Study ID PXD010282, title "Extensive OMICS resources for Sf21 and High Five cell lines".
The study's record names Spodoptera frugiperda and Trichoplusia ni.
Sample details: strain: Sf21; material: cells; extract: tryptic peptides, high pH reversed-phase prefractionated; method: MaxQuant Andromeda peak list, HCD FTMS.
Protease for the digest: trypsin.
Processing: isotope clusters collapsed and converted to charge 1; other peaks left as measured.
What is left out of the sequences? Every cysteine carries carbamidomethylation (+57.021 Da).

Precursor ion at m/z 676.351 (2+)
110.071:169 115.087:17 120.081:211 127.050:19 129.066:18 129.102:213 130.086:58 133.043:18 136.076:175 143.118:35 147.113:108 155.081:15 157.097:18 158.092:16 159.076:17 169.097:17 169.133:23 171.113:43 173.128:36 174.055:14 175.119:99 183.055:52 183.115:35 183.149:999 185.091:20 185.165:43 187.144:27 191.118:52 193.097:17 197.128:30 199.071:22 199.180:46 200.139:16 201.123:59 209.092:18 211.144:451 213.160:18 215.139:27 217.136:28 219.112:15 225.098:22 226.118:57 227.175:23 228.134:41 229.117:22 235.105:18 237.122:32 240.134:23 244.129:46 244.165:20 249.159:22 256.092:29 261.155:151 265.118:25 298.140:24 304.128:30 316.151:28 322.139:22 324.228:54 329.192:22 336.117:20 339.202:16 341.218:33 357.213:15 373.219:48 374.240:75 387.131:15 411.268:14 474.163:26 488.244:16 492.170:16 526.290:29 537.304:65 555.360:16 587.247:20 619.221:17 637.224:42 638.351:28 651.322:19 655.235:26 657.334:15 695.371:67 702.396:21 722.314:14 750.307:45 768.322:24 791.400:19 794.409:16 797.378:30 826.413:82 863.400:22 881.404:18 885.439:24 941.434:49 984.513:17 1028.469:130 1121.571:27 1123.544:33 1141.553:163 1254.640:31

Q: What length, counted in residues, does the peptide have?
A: Residues: 12.

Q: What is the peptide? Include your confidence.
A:
1) PILSDMGTYLNK (0.99)

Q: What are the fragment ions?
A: y(1)-H2O 129.102 | y(1)-NH3 130.086 | imm(Y) 136.076 | y(1) 147.113 | internal GT 159.076 | internal LS-CO 173.128 | a(2) 183.149 | internal IL-CO 199.180 | internal LN-CO 200.139 | internal LS 201.123 | b(2) 211.144 | internal IL 227.175 | internal LN 228.134 | internal TY-CO 237.122 | y(2)-NH3 244.129 | y(2) 261.155 | internal TY 265.118 | internal LSD-H2O 298.140 | internal GTY-H2O 304.128 | internal LSD 316.151 | internal GTY 322.139 | b(3) 324.228 | y(3)-NH3 357.213 | y(3) 374.240 | b(5) 526.290 | y(4) 537.304 | y(5) 638.351 | y(6) 695.371 | y(7) 826.413 | y(8) 941.434 | y(9) 1028.469 | y(10)-H2O 1123.544 | y(10) 1141.553 | y(11) 1254.640

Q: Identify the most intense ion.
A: You are looking at a(2) at m/z 183.149, which corresponds to the first 2 residues (PI), charge 1+, minus CO.

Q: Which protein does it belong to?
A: PRKCA-binding protein (LOC118279219, A0A9R0DVJ3, Spodoptera frugiperda), residues 299 to 310 (shared; other genes: 2).